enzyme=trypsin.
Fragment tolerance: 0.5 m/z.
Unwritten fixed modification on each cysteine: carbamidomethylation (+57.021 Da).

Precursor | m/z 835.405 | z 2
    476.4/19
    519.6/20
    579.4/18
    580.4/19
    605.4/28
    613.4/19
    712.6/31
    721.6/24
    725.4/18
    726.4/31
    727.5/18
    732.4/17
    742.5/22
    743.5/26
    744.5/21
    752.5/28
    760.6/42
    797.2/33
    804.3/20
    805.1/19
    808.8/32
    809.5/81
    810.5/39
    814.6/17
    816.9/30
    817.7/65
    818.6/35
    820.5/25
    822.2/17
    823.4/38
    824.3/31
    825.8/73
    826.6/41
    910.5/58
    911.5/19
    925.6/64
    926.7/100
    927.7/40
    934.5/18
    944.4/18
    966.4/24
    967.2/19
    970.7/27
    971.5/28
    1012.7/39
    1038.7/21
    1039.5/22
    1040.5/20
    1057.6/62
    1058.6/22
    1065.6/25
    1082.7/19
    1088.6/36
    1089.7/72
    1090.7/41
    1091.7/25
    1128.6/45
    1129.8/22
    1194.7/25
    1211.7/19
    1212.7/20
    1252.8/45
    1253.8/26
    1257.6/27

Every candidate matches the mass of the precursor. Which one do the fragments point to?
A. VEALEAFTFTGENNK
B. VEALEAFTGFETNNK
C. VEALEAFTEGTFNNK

Answer: B
For the b and y ions, the match counts are 8 for A, 13 for B and 8 for C.

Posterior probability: 99%
Fragment ions:
y4: 476.4
y5: 605.4
b6: 613.4
y13 2+: 721.6
b7-H2O: 742.5
y6: 752.5
b7: 760.6
y7: 809.5
y7 13C: 810.5
y8: 910.5
y8 13C: 911.5
y9-H2O: 1039.5
y9: 1057.6
y9 13C: 1058.6
b10: 1065.6
y10: 1128.6
y10 13C: 1129.8
b11: 1194.7
y11: 1257.6